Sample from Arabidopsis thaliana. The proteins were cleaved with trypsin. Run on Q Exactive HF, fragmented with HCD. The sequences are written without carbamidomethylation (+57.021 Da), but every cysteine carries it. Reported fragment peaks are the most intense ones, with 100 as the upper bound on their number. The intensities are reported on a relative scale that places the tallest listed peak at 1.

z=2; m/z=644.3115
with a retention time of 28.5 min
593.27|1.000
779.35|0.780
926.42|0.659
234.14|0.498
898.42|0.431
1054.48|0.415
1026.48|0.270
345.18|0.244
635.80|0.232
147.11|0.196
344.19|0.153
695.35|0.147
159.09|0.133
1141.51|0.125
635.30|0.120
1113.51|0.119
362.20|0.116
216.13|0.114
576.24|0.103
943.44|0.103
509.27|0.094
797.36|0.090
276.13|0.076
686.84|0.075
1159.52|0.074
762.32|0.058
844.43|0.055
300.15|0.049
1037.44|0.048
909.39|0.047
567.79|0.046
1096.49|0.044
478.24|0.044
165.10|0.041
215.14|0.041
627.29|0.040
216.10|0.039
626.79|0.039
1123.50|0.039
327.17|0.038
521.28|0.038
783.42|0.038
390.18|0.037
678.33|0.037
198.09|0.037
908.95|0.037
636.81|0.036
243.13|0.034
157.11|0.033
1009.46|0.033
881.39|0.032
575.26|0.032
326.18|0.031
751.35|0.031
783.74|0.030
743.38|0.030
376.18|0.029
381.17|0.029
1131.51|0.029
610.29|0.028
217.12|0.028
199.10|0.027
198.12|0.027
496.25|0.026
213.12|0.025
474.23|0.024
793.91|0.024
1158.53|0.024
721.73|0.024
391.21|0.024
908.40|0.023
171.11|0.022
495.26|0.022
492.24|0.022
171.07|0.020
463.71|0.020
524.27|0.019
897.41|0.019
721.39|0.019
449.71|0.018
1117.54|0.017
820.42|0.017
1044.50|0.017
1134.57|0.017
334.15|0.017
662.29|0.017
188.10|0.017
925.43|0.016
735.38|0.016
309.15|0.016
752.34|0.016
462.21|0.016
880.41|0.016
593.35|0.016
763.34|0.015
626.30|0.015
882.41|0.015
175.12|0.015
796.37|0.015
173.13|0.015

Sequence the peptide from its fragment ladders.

From precursor m/z 644.3115 and charge 2+, the neutral mass comes to 1286.608 Da.

The y ladder begins at 19.018 (water plus a proton) and is read from the C-terminus:
y1 147.11: +128.09 = K
y2 234.14: +87.03 = S
y3 362.20: +128.06 = Q
y4 509.27: +147.07 = F
y5 695.35: +186.08 = W
y7 897.41: +202.06 = possibly A + M, or D + S (order not shown)
y9 1131.51: +234.10 = possibly A + Y, or F + S, or H + P (order not shown)
Final y -> MH+: 156.11 = R

The b-ion series, read from the N-terminus, with a start of 1.007 (one proton):
b? 391.21: +390.20 = a stretch of undetermined residues
b? 478.24: +87.03 = S
b? 593.27: +115.03 = D
b? 779.35: +186.08 = W
b? 926.42: +147.07 = F
b? 1054.48: +128.06 = Q
b? 1141.51: +87.03 = S
Subtract the last b ion from the whole peptide (MH+, less water): 128.10 = K

Reading, N- to C-terminus: R[234.10 Da]SDWFQSK (unresolved stretches are given as masses).

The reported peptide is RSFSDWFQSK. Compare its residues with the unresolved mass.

Gap 234.10 -> SF (234.100)
Calculated mass 1286.604 Da; observed 1286.608 Da.

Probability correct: 99%
Explained peaks: y1 147.11, immonium W 159.09, int. QS-CO 188.10, int. QS-H2O 198.09, int. QS 216.10, y2-H2O 216.13, y2-NH3 217.12, y2 234.14, int. FQ 276.13, int. WF 334.15, y3-H2O 344.19, y3-NH3 345.18, y3 362.20, b6-H2O^2 381.17, b6^2 390.18, b3 391.21, int. WFQ 462.21, b7^2 463.71, b4 478.24, y4-NH3 492.24, y4 509.27, b5-H2O 575.26, b5-NH3 576.24, b5 593.27, prec-H2O^2 635.30, prec-NH3^2 635.80, y5-NH3 678.33, y5 695.35, a6 751.35, b6-NH3 762.32, b6 779.35, y7 897.41, a7 898.42, b7-H2O 908.40, b7-NH3 909.39, b7 926.42, a8 1026.48, b8-NH3 1037.44, b8 1054.48, a9 1113.51, b9-H2O 1123.50, y9 1131.51, b9 1141.51